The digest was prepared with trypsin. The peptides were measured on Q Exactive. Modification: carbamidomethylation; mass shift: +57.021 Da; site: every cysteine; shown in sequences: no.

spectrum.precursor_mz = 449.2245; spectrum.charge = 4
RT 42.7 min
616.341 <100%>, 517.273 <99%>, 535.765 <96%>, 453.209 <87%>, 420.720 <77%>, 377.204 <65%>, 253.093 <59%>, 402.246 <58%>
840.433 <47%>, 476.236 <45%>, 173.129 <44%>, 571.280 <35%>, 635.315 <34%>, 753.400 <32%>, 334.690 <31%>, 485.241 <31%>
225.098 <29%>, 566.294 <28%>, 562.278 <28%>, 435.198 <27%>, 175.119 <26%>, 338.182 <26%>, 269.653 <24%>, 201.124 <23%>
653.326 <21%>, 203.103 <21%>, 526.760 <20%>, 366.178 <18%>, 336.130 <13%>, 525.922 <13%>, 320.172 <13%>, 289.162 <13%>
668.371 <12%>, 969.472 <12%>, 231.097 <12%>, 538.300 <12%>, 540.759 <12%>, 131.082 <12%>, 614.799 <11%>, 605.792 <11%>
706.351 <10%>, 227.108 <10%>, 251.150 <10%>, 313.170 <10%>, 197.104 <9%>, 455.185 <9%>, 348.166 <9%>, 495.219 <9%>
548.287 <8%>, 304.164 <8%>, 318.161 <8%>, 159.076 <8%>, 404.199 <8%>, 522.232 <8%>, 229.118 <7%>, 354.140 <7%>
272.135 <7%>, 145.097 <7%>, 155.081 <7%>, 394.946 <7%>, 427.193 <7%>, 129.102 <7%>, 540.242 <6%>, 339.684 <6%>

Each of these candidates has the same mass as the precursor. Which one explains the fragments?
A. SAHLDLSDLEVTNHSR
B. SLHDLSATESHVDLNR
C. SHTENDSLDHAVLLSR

Choice B (SLHDLSATESHVDLNR). Totals of matched b and y ions: 3 for A, 20 for B and 3 for C.

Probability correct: 99%
Fragment assignments: 131.082 -> SA-28 internal, 159.076 -> SA internal, 173.129 -> a2, 175.119 -> y1, 197.104 -> SH-28 internal, 201.124 -> b2, 203.103 -> TE-28 internal, 225.098 -> SH internal, 227.108 -> b4(2+), 229.118 -> DL internal, 231.097 -> TE internal, 251.150 -> LH internal, 253.093 -> HD internal, 272.135 -> y2-17, 289.162 -> y2, 318.161 -> b6-18(2+), 320.172 -> b3-18, 336.130 -> ESH-18 internal, 338.182 -> b3, 354.140 -> ESH internal, 366.178 -> LHD internal, 377.204 -> y6(2+), 402.246 -> y3, 404.199 -> b8-18(2+), 420.720 -> y7(2+), 435.198 -> b4-18, 453.209 -> b4, 476.236 -> y8-18(2+), 485.241 -> y8(2+), 517.273 -> y4, 526.760 -> y9-18(2+), 535.765 -> y9(2+), 538.300 -> a5, 548.287 -> b5-18, 562.278 -> y10-18(2+), 566.294 -> b5, 571.280 -> y10(2+), 605.792 -> y11-18(2+), 614.799 -> y11(2+), 616.341 -> y5, 635.315 -> b6-18, 653.326 -> b6, 706.351 -> b7-18, 753.400 -> y6, 840.433 -> y7, 969.472 -> y8